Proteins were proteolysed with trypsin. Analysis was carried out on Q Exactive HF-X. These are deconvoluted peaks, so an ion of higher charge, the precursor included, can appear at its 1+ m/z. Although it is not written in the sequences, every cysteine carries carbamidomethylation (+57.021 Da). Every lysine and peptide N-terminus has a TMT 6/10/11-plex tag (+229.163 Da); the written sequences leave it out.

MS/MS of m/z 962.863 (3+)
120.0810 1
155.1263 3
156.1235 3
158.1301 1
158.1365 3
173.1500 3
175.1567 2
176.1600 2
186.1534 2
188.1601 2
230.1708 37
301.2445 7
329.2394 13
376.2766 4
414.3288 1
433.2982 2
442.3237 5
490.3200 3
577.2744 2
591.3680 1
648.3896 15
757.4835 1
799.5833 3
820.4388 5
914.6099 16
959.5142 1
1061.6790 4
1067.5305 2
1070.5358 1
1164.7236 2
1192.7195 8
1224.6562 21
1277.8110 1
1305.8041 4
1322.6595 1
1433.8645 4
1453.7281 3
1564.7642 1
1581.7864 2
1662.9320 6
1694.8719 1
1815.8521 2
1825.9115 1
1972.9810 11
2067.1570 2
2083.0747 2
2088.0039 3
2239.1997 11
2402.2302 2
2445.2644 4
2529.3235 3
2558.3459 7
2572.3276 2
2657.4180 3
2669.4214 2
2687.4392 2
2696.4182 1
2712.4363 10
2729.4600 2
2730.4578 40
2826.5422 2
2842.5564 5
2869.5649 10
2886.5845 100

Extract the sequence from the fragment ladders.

Precursor neutral mass is 2885.567 Da (m/z 962.863, charge state 3+).

y fragments, read from the C-terminus, starting with one water and one proton (19.018):
y1 376.2766: +357.2588 = K(+229.16)
y2 433.2982: +57.0216 = G
y3 490.3200: +57.0218 = G
y4 591.3680: +101.0480 = T
y5 648.3896: +57.0216 = G
y7 820.4388: +172.0492 = tentatively D + G, order unknown
y 1224.6562: +404.2174 = a gap that this step does not resolve
y 1453.7281: +229.0719 = tentatively D + N, order unknown
y 1581.7864: +128.0583 = Q
y 1694.8719: +113.0855 = L/I
y 1825.9115: +131.0396 = M
y 1972.9810: +147.0695 = F
y 2088.0039: +115.0229 = D
y 2445.2644: +357.2605 = K(+229.16)
y 2558.3459: +113.0815 = L/I
Between the last y ion and the whole peptide (MH+): 328.23 = V with the terminal +229.16

b ions in order from the N-terminus, measured from a proton (1.007):
b1 329.2394: +328.2321 = V with the terminal +229.16
b2 442.3237: +113.0843 = L/I
b3 799.5833: +357.2596 = K(+229.16)
b4 914.6099: +115.0266 = D
b5 1061.6790: +147.0691 = F
b6 1192.7195: +131.0405 = M
b7 1305.8041: +113.0846 = L/I
b8 1433.8645: +128.0604 = Q
b 1662.9320: +229.0675 = tentatively D + N, order unknown
b 2067.1570: +404.2250 = a gap that this step does not resolve
b 2239.1997: +172.0427 = tentatively D + G, order unknown

The steps fix VLKDFMLQ[gap 229.0675][gap 404.2250][gap 172.0427]GTGGK, where a mass stands for residues that they leave open. Mass does not tell L from I, so L stands for either.

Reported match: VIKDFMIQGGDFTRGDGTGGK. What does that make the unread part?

229.0675: GGD, 229.070 by calculation
404.2250: FTR, 404.217 by calculation
172.0427: GD, 172.048 by calculation
Total: 2885.568 Da calculated, 2885.567 Da from the precursor.

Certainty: 99%
What each peak is: {"2886.5845": "p", "230.1708": "whole tag", "1224.6562": "y(10)", "914.6099": "b(4)", "648.3896": "y(5)", "329.2394": "b(1)", "1972.9810": "y(17)", "2239.1997": "b(16)", "1192.7195": "b(6)", "301.2445": "a(1)", "2558.3459": "y(20)", "1662.9320": "b(11)", "442.3237": "b(2)", "820.4388": "y(7)", "1061.6790": "b(5)", "1305.8041": "b(7)", "2445.2644": "y(19)", "1433.8645": "b(8)", "376.2766": "y(1)", "490.3200": "y(3)", "1453.7281": "y(13)", "799.5833": "b(3)", "2088.0039": "y(18)", "1164.7236": "a(6)", "433.2982": "y(2)", "2067.1570": "b(14)", "1581.7864": "y(14)", "120.0810": "Imm-F", "1564.7642": "y(14)-NH3", "591.3680": "y(4)", "959.5142": "y(8)-NH3", "1825.9115": "y(16)", "1322.6595": "y(11)-NH3", "1694.8719": "y(15)", "414.3288": "a(2)", "1277.8110": "a(7)"}